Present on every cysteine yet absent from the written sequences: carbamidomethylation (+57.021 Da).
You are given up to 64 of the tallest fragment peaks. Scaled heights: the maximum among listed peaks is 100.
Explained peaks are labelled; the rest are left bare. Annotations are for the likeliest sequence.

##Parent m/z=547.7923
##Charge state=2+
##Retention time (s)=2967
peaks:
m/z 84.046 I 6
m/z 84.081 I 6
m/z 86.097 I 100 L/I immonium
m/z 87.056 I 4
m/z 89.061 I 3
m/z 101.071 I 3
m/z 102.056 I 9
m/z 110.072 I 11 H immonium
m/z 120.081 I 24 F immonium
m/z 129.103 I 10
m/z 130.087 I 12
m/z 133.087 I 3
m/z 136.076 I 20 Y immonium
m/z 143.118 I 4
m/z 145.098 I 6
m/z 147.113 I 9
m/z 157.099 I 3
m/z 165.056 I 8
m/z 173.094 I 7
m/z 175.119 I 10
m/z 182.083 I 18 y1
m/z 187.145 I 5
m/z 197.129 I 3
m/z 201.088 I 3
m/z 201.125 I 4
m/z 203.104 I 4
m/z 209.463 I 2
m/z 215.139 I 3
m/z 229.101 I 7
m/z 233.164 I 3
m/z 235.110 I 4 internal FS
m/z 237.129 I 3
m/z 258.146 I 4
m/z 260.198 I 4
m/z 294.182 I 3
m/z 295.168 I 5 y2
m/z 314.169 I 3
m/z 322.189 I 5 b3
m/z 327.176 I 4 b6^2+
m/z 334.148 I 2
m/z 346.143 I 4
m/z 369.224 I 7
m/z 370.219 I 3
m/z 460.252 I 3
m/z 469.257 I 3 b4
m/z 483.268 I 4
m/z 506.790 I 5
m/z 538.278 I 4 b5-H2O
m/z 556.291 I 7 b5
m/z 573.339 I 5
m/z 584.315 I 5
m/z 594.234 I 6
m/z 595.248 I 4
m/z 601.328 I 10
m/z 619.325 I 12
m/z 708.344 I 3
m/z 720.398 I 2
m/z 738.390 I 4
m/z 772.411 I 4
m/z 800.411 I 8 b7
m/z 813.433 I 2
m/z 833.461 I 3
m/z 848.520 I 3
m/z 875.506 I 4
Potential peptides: {"LAHFSPFLY": "very likely"}
PTMs: none; Molecular formula: C56H75N11O12; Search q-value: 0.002; Observed mass: 1093.570 Da; Peptide ends: one end was not made by the enzyme

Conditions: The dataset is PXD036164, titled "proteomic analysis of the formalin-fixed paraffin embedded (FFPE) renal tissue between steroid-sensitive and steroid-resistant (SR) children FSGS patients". Species: Homo sapiens. Sample conditions: material: kidney biopsy, formalin-fixed paraffin-embedded; clinical group: focal segmental glomerulosclerosis (children). The proteins were cleaved with trypsin. The peptide ions were fragmented by HCD; the mass spectrometer was Q Exactive HF.